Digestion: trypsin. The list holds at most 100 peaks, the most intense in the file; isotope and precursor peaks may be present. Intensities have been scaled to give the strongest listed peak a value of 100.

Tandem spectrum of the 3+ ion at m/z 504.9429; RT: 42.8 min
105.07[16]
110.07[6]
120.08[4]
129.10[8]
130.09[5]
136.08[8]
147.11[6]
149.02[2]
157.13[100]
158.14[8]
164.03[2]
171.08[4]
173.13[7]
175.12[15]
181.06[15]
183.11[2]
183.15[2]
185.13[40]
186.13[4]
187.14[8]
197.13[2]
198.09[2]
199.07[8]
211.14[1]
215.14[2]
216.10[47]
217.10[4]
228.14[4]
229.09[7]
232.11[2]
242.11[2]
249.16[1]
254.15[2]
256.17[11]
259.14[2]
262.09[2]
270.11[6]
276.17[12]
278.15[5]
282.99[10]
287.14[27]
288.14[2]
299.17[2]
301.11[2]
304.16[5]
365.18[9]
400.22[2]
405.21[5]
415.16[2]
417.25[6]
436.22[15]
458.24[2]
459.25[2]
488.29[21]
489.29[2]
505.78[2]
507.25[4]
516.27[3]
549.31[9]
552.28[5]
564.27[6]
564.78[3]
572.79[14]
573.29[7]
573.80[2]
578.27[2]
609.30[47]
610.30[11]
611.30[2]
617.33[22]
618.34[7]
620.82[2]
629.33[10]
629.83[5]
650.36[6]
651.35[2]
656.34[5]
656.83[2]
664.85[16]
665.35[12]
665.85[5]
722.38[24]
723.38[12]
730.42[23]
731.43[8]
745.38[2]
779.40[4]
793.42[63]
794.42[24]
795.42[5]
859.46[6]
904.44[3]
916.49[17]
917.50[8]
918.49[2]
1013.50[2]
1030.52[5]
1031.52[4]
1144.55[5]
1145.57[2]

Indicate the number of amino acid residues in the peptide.
The peptide is 14 residues long.

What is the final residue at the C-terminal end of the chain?
Arginine [R].

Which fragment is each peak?
175.12  y1
417.25  y3
488.29  y4
617.33  y5
730.42  y6
859.46  y7
916.49  y8
1030.52  y9
1144.55  y10
572.79  y10^2
629.33  y11^2
664.85  y12^2
185.13  b2
256.17  b3
1013.50  y9-17
507.25  y9-17^2
564.27  y10-17^2
620.82  y11-17^2
656.34  y12-17^2
157.13  a2
228.14  int LN
229.09  int NN
299.17  int ALN
301.11  int NGE
415.16  int NNGE
158.14  a2 isotope
186.13  b2 isotope
489.29  y4 isotope
573.29  y10^2 isotope
618.34  y5 isotope
629.83  y11^2 isotope
665.35  y12^2 isotope
665.85  y12^2 2nd isotope
731.43  y6 isotope
1031.52  y9 isotope
1145.57  y10 isotope

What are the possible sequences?
#1 ALALNNGEIEANKR [very strong, 99%]

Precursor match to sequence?
By calculation the m/z is 504.9425, which means an error of +0.8 ppm.

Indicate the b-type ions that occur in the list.
b2 and b3.